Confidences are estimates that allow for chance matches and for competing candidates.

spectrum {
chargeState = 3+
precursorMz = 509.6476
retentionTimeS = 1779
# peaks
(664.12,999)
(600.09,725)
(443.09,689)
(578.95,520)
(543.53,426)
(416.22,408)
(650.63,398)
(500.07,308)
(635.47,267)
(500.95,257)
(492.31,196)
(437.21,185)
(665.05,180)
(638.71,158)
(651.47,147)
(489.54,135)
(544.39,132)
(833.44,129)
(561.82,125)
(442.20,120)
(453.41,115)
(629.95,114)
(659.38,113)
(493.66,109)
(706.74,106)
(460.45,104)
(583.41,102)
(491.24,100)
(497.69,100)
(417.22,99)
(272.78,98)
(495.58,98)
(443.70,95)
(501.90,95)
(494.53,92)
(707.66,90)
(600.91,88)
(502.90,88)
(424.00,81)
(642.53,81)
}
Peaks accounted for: y4 at 416.22, y5^2+ at 272.78, y6 at 659.38, y9^2+ at 493.66, y10^2+ at 543.53, y11^2+ at 600.09, y12^2+ at 664.12, b4 at 442.20, b6 at 642.53, b9^2+ at 492.31, y8^2+ or y12^3+ at 443.09, y4 isotope at 417.22
Plausible peptides: {"SIKIVTLLDKPSGR": "99%"}
Modified residues: none
Elemental formula: C68H123N19O20
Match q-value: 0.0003
Protein match: Hypoxanthine-guanine phosphoribosyltransferase (hprT, P37472)
Location: 122-135
Observed mass: 1525.921 Da
Stretches of unproven order: S1-I2, P11-R14

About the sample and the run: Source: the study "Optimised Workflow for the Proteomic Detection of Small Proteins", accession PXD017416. Taxonomy: Bacillus subtilis subsp. subtilis str. 168. Cleaved with trypsin. Which fragmentation method? CID. Fragment tolerance: 0.5 m/z.